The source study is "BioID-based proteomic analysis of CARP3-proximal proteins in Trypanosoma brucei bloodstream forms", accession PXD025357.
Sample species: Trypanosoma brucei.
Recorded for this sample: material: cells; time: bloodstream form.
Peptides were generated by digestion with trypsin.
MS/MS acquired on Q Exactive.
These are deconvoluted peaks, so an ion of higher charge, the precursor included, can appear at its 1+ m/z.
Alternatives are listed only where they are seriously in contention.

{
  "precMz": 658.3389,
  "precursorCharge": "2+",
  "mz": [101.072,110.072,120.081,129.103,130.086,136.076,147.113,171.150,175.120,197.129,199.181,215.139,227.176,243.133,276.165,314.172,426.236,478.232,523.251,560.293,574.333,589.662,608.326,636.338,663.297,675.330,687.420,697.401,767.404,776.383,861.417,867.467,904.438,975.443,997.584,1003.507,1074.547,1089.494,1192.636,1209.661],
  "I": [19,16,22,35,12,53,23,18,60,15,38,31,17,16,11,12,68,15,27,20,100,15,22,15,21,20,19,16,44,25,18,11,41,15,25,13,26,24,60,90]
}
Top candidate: ILNNWDANVEK
Probability: 0.99
Molecular formula: C58H90N16O19
Monoisotopic mass: 1314.6568 Da
Intensity explained: 19%
Bonds covered: 6 of 10
From protein: ATPase AAA-type core domain-containing protein (Tb11.02.0860, Q386H5)
Location: 584-594
Taxon: Trypanosoma brucei
Neutral mass: 1314.663 Da
Order not fixed by the main ion series: A7-E10
Marked peaks: 129.103 is y1-H2O; 130.086 is y1-NH3; 147.113 is y1; 199.181 is a2; 227.176 is b2; 560.293 is y5; 675.330 is y6; 861.417 is y7; 975.443 is y8; 1089.494 is y9